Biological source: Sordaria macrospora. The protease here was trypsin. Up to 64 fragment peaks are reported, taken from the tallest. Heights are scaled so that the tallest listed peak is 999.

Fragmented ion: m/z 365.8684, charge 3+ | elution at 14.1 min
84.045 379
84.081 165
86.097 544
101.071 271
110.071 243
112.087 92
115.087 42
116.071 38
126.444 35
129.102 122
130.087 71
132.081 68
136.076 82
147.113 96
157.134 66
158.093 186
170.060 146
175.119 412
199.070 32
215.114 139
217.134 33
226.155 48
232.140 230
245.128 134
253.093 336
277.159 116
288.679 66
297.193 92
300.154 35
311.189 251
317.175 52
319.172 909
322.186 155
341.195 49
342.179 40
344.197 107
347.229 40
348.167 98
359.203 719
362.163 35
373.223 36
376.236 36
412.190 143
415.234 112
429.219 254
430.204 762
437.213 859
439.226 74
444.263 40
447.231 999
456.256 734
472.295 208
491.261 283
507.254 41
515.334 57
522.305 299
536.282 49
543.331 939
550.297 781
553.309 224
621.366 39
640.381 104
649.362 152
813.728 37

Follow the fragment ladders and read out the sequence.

The precursor is at m/z 365.8684, its charge is 3+, and its neutral mass is 1094.583 Da.

Take water plus a proton (19.018) as the start and read the y series from the C-terminus:
y1 175.119: +156.101 = R
y2 232.140: +57.021 = G
y3 319.172: +87.032 = S
y4 447.231: +128.059 = Q
Interval from the last y ion to the full peptide (MH+): 648.36 = a gap, not read here

b ladder, read from the N-terminal end, beginning with a proton (1.007):
b ion 322.186: +321.179 = a gap, not read here
b ion 437.213: +115.027 = D
b ion 550.297: +113.084 = L/I
b ion 649.362: +99.065 = V

What the steps support is <321.179>DLVQSGR; they leave the rest open. Any L could be I.

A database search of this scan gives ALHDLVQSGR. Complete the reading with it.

321.179 = ALH (calculated 321.180)
Total: 1094.583 Da calculated, 1094.583 Da from the precursor.

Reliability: 99%
Ion assignments:
mz,ion
84.05,immonium Q-NH3
86.10,immonium L/I
101.07,immonium Q
110.07,immonium H
112.09,immonium R-NH3
157.13,a2+
158.09,y1-NH3+
175.12,y1+
215.11,y2-NH3+
232.14,y2+
253.09,internal HD
319.17,y3+
322.19,b3+
429.22,y4-H2O+
430.20,y4-NH3+
437.21,b4+
447.23,y4+
522.31,a5+
550.30,b5+
621.37,a6+
649.36,b6+
Probable co-eluting peptide: KPFVAPPPSR, charge 3, m/z 365.88; its peaks: b2+ 226.16, y3+ 359.20, b3+ 373.22, y4+ 456.26, b5+ 543.33, y5+ 553.31, b6+ 640.38